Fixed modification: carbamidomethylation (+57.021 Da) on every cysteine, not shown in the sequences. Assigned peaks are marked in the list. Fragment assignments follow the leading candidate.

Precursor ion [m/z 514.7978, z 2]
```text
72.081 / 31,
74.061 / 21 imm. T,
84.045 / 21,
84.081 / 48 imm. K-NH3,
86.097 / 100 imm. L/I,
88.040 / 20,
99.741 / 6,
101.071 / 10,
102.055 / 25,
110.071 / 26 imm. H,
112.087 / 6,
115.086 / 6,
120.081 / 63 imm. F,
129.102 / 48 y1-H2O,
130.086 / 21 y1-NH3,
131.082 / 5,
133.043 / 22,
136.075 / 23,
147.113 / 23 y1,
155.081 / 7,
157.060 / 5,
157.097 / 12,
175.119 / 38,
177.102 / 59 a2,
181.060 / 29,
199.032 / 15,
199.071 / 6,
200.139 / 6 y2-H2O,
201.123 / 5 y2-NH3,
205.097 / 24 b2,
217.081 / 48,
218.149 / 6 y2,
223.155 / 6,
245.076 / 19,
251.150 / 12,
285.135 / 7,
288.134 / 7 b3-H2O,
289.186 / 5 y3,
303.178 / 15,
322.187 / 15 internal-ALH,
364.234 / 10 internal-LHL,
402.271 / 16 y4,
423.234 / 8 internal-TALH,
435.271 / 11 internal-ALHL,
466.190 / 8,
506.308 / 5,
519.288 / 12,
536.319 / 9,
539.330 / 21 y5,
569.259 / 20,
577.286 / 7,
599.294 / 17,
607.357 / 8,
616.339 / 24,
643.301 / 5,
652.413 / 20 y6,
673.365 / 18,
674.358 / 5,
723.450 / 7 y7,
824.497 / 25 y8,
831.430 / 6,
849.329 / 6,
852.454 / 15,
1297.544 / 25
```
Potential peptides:
1) GFTALHLAAK (confident, 99%)
Chemical formula: C48H77N13O12; Share of listed intensity explained: 51%; Bond coverage: 8 of 9; Observed mass: 1027.581 Da
Likely also present: FHASGVLSAGPSASVR/3 at m/z 514.94, with y1 175.12, b2 285.14, y5 519.29, b6 599.29, y6 616.34, y7 673.37, y9 831.43

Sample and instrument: Species: Schistosoma mansoni. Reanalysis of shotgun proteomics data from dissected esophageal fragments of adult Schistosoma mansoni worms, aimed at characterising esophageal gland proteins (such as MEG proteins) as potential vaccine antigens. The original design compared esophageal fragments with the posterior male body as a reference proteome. Experimental condition: material: esophageal fragment of adult worm; time: adult, 45 days after mouse infection. Proteins were proteolysed with trypsin. For these measurements the instrument was Q Exactive HF.